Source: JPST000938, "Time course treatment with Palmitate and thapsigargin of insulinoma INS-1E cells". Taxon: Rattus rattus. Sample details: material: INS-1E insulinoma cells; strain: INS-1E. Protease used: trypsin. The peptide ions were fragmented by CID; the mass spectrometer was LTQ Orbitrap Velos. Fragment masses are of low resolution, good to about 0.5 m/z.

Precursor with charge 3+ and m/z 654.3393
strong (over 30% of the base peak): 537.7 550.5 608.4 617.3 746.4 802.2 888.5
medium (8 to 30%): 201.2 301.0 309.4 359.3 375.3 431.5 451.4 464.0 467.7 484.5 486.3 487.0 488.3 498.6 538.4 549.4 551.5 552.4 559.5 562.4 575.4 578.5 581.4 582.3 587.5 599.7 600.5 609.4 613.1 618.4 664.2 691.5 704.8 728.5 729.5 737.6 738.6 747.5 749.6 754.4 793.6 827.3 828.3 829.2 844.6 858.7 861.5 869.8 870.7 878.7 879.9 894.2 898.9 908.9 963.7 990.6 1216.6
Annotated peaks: 608.4 (b7++) | 746.4 (y6+) | 802.2 (b10++) | 617.3 (y5+) | 550.5 (b6++) | 747.5 (y6+ M+1) | 894.2 (b12++) | 737.6 (b9++) | 728.5 (b9-H2O++ or b3-NH3+) | 858.7 (b11++) | 359.3 (y3+) | 488.3 (y4+) | 861.5 (y7+) | 1216.6 (y10+) | 990.6 (y8+) | 431.5 (y7++) | 309.4 (b2++ or y5++)
Interpretation: (+304.21)-RRQPEEDEEELAR [99%]
Monoisotopic mass: 1959.9917 Da
Intensity explained: 39%
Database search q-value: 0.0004